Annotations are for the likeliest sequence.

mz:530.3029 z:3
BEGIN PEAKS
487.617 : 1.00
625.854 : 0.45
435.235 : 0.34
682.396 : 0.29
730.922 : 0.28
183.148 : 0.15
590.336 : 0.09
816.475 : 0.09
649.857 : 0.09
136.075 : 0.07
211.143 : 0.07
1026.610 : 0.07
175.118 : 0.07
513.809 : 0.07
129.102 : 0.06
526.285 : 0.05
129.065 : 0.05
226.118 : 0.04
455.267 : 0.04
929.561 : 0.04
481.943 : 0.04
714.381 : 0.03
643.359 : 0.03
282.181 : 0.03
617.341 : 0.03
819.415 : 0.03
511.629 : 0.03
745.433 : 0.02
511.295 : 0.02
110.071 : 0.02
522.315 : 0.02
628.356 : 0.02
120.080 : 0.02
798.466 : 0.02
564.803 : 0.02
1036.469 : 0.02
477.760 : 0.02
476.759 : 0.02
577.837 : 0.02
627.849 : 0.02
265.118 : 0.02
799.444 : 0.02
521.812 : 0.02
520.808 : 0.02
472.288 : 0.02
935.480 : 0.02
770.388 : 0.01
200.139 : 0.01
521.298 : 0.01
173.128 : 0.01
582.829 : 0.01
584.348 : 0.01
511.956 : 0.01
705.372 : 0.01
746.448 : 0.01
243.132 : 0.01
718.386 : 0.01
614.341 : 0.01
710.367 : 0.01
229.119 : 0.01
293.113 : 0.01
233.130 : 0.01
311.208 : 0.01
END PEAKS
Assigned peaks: 120.080: imm. F, 129.065: b2, 136.075: imm. Y, 175.118: y1, 183.148: int. PL-CO, 200.139: int. AK, 211.143: int. PL, 226.118: b3, 282.181: int. APL, 435.235: y3, 455.267: y11+++, 476.759: y7++, 487.617: y12+++, 511.295: y13+++, 511.629: y13+++ 13C, 526.285: y8++, 577.837: b11++, 590.336: y9++, 617.341: y10-NH3++, 625.854: y10++, 682.396: y11++, 730.922: y12++, 935.480: y7-NH3
Peptide call: GAPLAKVVFRDPYR - very strong, 99%
Modified residues: none | Formula: C74H117N21O18 | Mass error: -1.1 ppm | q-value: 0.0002 | Protein match: Large ribosomal subunit protein uL2 (RPL8, P62917) | Residues: 55-68 | Taxon: Homo sapiens | Order taken from the database: V8-D11, P12-Y13

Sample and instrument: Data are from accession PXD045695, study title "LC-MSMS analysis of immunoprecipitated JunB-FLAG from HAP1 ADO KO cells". The origin of the sample is Homo sapiens. The sample: strain: HAP1; material: cells; genotype: ADO knockout, transfected with JUNB-FLAG plasmid; health: chronic myelogenous leukemia derived cell line; treatment: non-targeting control siRNA; dose: 25 nM siRNA; medium: IMDM; extract: JUNB-FLAG immunoprecipitation (Flag-Trap), Arg-C digest. Spectra from Orbitrap Eclipse, fragmentation method HCD.